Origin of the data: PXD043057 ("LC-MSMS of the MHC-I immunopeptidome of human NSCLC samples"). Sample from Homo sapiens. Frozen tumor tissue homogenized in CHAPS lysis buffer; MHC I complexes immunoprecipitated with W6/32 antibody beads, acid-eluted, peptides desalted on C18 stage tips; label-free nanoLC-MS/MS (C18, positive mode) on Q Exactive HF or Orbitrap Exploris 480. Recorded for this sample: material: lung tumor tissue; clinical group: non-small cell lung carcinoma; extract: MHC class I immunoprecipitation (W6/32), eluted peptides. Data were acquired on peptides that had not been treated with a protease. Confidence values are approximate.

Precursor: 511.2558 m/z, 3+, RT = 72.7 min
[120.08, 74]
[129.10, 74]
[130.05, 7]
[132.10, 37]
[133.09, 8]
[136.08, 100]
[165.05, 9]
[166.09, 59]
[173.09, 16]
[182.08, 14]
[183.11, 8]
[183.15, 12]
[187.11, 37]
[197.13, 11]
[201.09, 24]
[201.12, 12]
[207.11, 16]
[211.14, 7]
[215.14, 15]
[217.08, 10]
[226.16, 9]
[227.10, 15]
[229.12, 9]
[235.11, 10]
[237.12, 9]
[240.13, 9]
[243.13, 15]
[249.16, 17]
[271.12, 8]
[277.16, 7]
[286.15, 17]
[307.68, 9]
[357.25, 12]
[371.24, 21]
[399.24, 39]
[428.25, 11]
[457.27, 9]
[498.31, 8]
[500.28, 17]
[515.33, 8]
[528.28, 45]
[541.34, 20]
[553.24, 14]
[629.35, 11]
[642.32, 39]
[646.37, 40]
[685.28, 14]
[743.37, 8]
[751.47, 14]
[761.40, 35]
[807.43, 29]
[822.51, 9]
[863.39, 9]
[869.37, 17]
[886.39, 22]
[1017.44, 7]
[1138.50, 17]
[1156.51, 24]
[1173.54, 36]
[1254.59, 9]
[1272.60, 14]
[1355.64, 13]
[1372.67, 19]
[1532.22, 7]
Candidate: REIENEDMRVQL (very high, 99%)
Elemental formula: C62H106N20O23S; Calculated monoisotopic mass: 1530.7460 Da; Explained intensity: 36%; Bond coverage: 10 of 11; From protein: Protein diaphanous homolog 1 (DIAPH1, O60610); Location: 351-362; Taxon: Homo sapiens
Ions assigned: y1+ = 132.10, y4+ = 515.33, y5+ = 646.37, y6+ = 761.40, b2+ = 286.15, b3+ = 399.24, b4+ = 528.28, b5+ = 642.32, b7+ = 886.39, b8+ = 1017.44, b9+ = 1173.54, b10+ = 1272.60, y2-NH3+ = 243.13, y4-NH3+ = 498.31, y5-NH3+ = 629.35, b7-NH3+ = 869.37, b9-NH3+ = 1156.51, b10-H2O+ = 1254.59, a3+ = 371.24, a4+ = 500.28